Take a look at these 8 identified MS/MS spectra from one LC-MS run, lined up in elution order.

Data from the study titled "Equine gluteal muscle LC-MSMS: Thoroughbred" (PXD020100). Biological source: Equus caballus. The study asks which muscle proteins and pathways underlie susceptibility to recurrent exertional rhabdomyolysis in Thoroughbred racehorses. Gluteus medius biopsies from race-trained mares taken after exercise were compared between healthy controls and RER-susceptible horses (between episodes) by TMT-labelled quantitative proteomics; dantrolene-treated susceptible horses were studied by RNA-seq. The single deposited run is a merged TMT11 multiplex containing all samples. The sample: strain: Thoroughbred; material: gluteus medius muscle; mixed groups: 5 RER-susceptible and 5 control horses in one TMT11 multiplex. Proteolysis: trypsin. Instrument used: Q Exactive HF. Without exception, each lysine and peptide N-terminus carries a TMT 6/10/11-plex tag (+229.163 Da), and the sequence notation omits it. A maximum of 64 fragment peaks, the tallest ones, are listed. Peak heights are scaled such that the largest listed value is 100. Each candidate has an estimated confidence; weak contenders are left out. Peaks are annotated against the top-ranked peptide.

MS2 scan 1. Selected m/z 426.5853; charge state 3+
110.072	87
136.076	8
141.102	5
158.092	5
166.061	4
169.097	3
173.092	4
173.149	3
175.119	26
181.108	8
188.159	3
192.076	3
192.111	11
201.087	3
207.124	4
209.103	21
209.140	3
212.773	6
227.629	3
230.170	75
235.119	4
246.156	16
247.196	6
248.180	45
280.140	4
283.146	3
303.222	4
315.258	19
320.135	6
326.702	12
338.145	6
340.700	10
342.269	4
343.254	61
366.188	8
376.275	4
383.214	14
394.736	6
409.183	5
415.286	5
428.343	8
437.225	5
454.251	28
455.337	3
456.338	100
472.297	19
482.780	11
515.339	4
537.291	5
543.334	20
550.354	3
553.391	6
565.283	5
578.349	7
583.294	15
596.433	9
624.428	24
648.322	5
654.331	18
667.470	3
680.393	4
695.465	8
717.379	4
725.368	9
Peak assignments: 110.07: imm H, 141.10: int(PA-CO), 158.09: y1-NH3, 169.10: int(PA), 173.09: int(AE-CO), 175.12: y1, 181.11: int(AH-CO), 192.11: y3++, 201.09: int(AE), 209.10: int(AH), 227.63: y4++, 230.17: cleaved tag, 246.16: y2, 280.14: int(AHA), 283.15: y5-H2O++, 315.26: a1, 320.14: int(EAH-H2O), 338.15: int(EAH), 343.25: b1, 366.19: y3-NH3, 383.21: y3, 409.18: int(AEAH), 428.34: a2, 437.23: y4-NH3, 454.25: y4, 456.34: b2, 553.39: b3, 565.28: y5-H2O, 583.29: y5, 596.43: a4, 624.43: b4, 654.33: y6, 667.47: a5, 695.47: b5, 725.37: y7
Best hit: LLPAAEAHAR (secure)
Mods: only the fixed ones; Precursor mass error: -8.9 ppm; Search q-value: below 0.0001

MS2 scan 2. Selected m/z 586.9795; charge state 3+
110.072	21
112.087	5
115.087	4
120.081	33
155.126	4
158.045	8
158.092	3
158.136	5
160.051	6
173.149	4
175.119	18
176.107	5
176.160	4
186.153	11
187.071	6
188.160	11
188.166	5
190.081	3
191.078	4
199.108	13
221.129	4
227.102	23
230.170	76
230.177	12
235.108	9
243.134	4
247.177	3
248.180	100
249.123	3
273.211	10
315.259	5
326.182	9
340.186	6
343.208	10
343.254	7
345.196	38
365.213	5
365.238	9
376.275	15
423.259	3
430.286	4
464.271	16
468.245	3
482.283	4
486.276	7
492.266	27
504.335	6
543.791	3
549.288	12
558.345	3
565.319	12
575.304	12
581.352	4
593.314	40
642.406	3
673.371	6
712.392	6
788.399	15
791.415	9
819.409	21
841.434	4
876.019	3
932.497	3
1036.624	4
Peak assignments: 112.09: imm R-NH3, 158.09: y1-NH3, 175.12: y1, 230.17: cleaved tag, 315.26: a1, 326.18: y3-NH3, 343.21: y3, 343.25: b1, 365.21: y6++, 430.29: b2, 482.28: y4-NH3, 486.28: y8++, 543.79: y9++, 558.35: b3, 581.35: y5-NH3, 673.37: b4, 712.39: y6-NH3, 788.40: b5, 841.43: y7-NH3
Best hit: LSQDDLEMVRPAR (secure)
Mods: only the fixed ones; Precursor mass error: -7.4 ppm; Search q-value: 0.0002

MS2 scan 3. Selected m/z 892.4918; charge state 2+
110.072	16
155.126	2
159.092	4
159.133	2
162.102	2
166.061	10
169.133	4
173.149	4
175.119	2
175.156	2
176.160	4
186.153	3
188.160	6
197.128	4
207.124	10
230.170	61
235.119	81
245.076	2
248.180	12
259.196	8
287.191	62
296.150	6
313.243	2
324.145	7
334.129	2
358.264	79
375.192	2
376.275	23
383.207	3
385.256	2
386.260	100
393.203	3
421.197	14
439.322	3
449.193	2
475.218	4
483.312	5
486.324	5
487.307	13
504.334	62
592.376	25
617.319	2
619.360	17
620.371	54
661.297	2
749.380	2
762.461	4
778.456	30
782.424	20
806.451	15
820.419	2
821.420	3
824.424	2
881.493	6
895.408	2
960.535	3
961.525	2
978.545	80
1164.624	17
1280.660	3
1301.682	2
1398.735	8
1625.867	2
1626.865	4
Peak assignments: 110.07: imm H, 159.09: imm W, 169.13: int(VP-CO), 197.13: int(VP), 207.12: int(PH-CO), 230.17: cleaved tag, 235.12: int(PH), 259.20: a1, 287.19: b1, 296.15: int(HW-CO), 324.15: int(HW), 358.26: a2, 376.28: y1, 383.21: int(WPV), 386.26: b2, 421.20: int(PHW), 475.22: int(PVYD), 483.31: b3, 486.32: y2-H2O, 487.31: y2-NH3, 504.33: y2, 592.38: a4, 617.32: int(PHWPV), 619.36: y3, 620.37: b4, 778.46: a5, 782.42: y4, 806.45: b5, 881.49: y5, 960.54: y6-H2O, 961.53: y6-NH3, 978.55: y6, 1164.62: y7, 1280.66: b9, 1301.68: y8, 1398.74: y9
Best hit: GVPHWPVYDQK (secure)
Mods: only the fixed ones; Precursor mass error: -7.4 ppm; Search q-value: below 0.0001

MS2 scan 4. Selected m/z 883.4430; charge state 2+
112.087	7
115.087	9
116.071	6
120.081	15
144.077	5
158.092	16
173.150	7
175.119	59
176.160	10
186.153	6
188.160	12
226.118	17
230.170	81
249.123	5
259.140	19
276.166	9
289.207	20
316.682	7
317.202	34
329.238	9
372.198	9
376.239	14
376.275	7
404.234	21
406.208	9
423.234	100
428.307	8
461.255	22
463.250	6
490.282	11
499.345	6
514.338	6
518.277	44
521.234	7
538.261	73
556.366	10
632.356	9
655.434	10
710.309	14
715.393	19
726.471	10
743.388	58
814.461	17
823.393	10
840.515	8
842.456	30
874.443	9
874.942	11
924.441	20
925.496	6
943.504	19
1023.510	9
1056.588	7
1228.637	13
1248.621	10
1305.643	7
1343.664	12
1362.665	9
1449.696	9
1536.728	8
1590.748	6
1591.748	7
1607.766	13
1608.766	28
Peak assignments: 112.09: imm R-NH3, 120.08: imm F, 158.09: y1-NH3, 175.12: y1, 226.12: int(PQ), 230.17: cleaved tag, 249.12: int(FT), 259.14: y2-NH3, 276.17: y2, 289.21: a1, 317.20: b1, 376.24: a2, 404.23: b2, 406.21: y3-NH3, 423.23: y3, 461.26: b3, 490.28: a4, 518.28: b4, 521.23: y4-NH3, 538.26: y4, 710.31: y6, 715.39: a6, 743.39: b6, 814.46: a7, 823.39: y7, 842.46: b7, 874.44: p-H2O++, 874.94: p-NH3++, 924.44: y8, 925.50: b8-H2O, 943.50: b8, 1023.51: y9, 1056.59: b9, 1228.64: b11, 1248.62: y11, 1305.64: y12, 1343.66: b12, 1362.67: y13, 1449.70: y14
Best hit: SSGGPQVTLGDDFTR (secure)
Mods: only the fixed ones; Precursor mass error: -7.4 ppm; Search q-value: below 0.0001

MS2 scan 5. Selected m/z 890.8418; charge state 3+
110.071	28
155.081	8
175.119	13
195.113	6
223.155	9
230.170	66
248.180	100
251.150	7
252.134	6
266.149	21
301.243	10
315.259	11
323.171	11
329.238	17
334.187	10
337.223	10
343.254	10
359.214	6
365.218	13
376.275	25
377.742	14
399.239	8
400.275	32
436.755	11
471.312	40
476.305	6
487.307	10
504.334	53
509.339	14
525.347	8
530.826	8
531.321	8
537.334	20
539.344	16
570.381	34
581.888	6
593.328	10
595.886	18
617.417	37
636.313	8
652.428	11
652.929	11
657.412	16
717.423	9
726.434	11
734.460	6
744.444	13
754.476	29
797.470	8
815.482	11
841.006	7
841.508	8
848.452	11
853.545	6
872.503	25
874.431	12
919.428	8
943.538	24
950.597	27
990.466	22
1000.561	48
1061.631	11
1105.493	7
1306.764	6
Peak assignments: 110.07: imm H, 155.08: int(GP), 195.11: int(PP), 223.16: int(HI-CO), 230.17: cleaved tag, 251.15: int(HI), 252.13: int(GPP), 266.15: int(PPA), 301.24: a1, 323.17: int(AGPP), 329.24: b1, 334.19: int(PVH), 365.22: int(PPAV), 376.28: y1, 377.74: y4++, 400.28: b2, 471.31: b3, 487.31: y2-NH3, 504.33: y2, 531.32: y7-NH3++, 570.38: b4, 593.33: int(PPAVLD), 617.42: y3, 657.41: b5, 726.43: b6-H2O, 744.44: b6, 754.48: y4, 797.47: b7-H2O, 815.48: b7, 853.55: y5, 872.50: b8, 943.54: b9, 950.60: y6, 1000.56: b10, 1061.63: y7-NH3, 1306.76: y9
Best hit: VAAVSSAGAGPPAVLDQPVHIQK (secure)
Mods: only the fixed ones; Precursor mass error: -8.8 ppm; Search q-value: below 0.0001

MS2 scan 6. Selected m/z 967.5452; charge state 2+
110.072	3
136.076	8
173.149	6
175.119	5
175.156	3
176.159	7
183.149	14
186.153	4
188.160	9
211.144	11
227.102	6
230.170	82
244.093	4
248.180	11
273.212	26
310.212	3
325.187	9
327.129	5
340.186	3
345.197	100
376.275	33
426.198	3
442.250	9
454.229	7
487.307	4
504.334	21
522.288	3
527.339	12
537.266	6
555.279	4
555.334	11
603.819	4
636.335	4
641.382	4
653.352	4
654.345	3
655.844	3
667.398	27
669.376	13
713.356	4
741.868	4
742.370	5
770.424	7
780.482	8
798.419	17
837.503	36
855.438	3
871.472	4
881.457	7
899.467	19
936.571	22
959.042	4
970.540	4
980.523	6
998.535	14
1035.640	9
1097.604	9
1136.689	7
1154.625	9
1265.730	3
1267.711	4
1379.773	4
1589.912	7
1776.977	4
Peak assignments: 136.08: imm Y, 183.15: int(PL-CO), 211.14: int(PL), 230.17: cleaved tag, 244.09: int(NE), 325.19: int(PLN), 345.20: b1, 376.28: y1, 442.25: b2, 454.23: int(PLNE), 487.31: y2-NH3, 504.33: y2, 527.34: a3, 555.28: int(PLNET), 555.33: b3, 641.38: a4, 654.35: int(PLNETV), 667.40: y3, 669.38: b4, 770.42: a5, 780.48: y4, 798.42: b5, 837.50: y5, 871.47: a6, 881.46: b6-H2O, 899.47: b6, 936.57: y6, 959.04: p-NH3++, 970.54: a7, 980.52: b7-H2O, 998.54: b7, 1035.64: y7, 1097.60: b8, 1136.69: y8, 1154.63: b9, 1265.73: y9, 1267.71: b10, 1379.77: y10, 1589.91: y12
Best hit: DPLNETVVGLYQK (secure)
Mods: only the fixed ones; Precursor mass error: -8.7 ppm; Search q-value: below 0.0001

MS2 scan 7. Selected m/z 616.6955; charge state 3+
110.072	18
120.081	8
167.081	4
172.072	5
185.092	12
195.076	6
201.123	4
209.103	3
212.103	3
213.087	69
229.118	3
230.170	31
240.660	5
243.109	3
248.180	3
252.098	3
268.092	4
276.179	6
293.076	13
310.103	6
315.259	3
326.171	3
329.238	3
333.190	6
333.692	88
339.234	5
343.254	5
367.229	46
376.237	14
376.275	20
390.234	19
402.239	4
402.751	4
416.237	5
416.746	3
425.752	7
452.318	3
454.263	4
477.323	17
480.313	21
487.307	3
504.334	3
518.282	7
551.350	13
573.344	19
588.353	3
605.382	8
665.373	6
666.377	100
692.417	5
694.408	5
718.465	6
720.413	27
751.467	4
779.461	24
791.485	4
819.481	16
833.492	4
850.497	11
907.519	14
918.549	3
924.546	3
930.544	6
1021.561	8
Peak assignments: 120.08: imm F, 230.17: cleaved tag, 315.26: a1, 343.25: b1, 376.28: y1, 477.32: y2, 573.34: b3, 588.35: y3-NH3, 605.38: y3, 692.42: a4, 718.47: y4, 720.41: b4, 791.49: a5, 819.48: b5, 833.49: y5, 918.55: b6, 924.55: p++, 930.54: y6
Best hit: ITEFVVPDLQTK (secure)
Mods: only the fixed ones; Precursor mass error: -8.8 ppm; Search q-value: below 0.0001

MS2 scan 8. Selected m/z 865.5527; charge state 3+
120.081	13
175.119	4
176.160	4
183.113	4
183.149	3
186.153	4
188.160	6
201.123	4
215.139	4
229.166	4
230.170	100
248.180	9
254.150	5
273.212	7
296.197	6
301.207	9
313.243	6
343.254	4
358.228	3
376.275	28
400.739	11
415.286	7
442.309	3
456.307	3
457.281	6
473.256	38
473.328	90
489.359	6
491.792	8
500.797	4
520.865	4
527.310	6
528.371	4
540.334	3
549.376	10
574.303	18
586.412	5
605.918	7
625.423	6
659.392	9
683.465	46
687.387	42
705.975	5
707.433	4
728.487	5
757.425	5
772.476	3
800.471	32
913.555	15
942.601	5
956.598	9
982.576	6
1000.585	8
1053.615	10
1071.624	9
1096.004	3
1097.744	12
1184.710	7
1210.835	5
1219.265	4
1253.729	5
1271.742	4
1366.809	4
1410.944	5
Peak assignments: 183.11: int(LS-H2O), 201.12: int(LS), 215.14: int(TI), 230.17: cleaved tag, 273.21: a1, 301.21: b1, 358.23: b2, 376.28: y1, 415.29: int(GK), 456.31: y2-NH3, 473.26: b3, 473.33: y2, 520.87: y5++, 528.37: int(LGK), 549.38: y6++, 574.30: b4, 586.41: y3, 605.92: y7++, 625.42: int(LGKP), 659.39: a5, 683.47: y4, 687.39: b5, 705.98: y9++, 772.48: a6, 800.47: b6, 913.56: b7, 956.60: b15++, 982.58: b8-H2O, 1000.59: b8, 1053.62: b9-H2O, 1071.62: b9, 1097.74: y6, 1184.71: b10, 1210.84: y7, 1253.73: b11-H2O, 1271.74: b11, 1366.81: b12-H2O, 1410.94: y9
Best hit: AGDTIILSAISILGKPLPK (secure)
Mods: only the fixed ones; Precursor mass error: -1.1 ppm; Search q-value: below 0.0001